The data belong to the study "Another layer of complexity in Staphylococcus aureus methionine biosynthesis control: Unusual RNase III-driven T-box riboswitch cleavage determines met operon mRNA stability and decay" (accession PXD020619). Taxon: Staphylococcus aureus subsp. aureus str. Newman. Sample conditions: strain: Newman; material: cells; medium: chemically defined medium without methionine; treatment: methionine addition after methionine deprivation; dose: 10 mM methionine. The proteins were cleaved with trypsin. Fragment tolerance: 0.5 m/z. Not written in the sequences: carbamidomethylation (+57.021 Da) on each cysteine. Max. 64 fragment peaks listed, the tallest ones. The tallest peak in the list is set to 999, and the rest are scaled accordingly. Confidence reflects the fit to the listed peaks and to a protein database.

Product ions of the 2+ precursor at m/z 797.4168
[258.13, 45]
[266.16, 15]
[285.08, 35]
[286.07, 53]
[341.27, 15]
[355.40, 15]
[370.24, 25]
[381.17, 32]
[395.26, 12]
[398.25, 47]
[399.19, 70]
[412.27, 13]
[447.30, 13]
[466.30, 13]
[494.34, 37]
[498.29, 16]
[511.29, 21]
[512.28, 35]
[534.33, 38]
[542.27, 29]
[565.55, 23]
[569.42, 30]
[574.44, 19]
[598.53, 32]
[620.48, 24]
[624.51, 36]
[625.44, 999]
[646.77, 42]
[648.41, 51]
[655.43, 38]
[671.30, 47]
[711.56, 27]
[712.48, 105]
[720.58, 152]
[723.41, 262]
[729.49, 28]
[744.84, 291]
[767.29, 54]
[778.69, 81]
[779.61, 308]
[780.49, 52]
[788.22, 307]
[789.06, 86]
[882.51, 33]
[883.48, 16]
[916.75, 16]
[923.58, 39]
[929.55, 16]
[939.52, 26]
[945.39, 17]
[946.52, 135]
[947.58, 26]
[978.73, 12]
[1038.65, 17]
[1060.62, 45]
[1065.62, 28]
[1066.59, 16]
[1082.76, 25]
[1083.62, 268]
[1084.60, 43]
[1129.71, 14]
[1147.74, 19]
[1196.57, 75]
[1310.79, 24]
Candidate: AVNLIHFQHSYEK[+8.0142]
Estimated confidence: secure
Modified residues: a heavy SILAC label on K13
Formula: C67[13C]6H108N18[15N]2O20
Calculated mass: 1592.8191 Da
Intensity explained: 37%
Cleavages seen: 10 of 12
Protein match: Fibrinogen-binding protein (NWMN_1066, A0A0H3KCA1)
Location: 80-92
Organism: Staphylococcus aureus
Neutral mass: 1592.819 Da
Residues the ladder does not order: A1-V2, F7-Q8
Fragment ions:
| m/z | ion |
|---|---|
| 447.30 | y3 |
| 534.33 | y4 |
| 671.30 | y5 |
| 946.52 | y7 |
| 1083.62 | y8 |
| 542.27 | y8++ |
| 1196.57 | y9 |
| 655.43 | y10++ |
| 712.48 | y11++ |
| 285.08 | b3 |
| 398.25 | b4 |
| 511.29 | b5 |
| 648.41 | b6 |
| 923.58 | b8 |
| 1060.62 | b9 |
| 1310.79 | b11 |
| 720.58 | b12++ |
| 1065.62 | y8-H2O |
| 381.17 | b4-NH3 |
| 494.34 | b5-NH3 |
| 370.24 | a4 |
| 620.48 | a6 |
| 788.22 | precursor-H2O++ |
| 947.58 | y7 isotope |
| 1084.60 | y8 isotope |